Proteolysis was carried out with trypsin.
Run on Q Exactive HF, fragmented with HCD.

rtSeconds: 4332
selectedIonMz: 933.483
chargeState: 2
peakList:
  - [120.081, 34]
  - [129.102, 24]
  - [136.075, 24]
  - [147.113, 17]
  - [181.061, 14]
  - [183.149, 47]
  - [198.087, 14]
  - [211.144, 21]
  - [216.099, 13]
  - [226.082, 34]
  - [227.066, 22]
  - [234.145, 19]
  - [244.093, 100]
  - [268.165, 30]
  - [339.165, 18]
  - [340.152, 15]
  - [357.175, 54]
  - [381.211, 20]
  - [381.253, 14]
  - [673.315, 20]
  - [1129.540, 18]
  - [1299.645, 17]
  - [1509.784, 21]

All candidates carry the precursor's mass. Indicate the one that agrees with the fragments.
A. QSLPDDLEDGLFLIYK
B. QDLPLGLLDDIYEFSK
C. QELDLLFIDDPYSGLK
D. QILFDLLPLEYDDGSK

Answer: B
b and y ion matches: 2 for A, 9 for B, 2 for C and 2 for D.

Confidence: high
Peak identities:
m/z 120.081: imm F
m/z 129.102: y1-H2O+
m/z 136.075: imm Y
m/z 147.113: y1+
m/z 183.149: internal LP-CO
m/z 211.144: internal LP
m/z 216.099: a2+
m/z 226.082: b2-H2O+
m/z 227.066: b2-NH3+
m/z 234.145: y2+
m/z 244.093: b2+
m/z 268.165: internal PLG
m/z 339.165: b3-H2O+
m/z 340.152: b3-NH3+
m/z 357.175: b3+
m/z 381.211: y3+
m/z 673.315: y5+
m/z 1129.540: y9+
m/z 1299.645: y11+
m/z 1509.784: y13+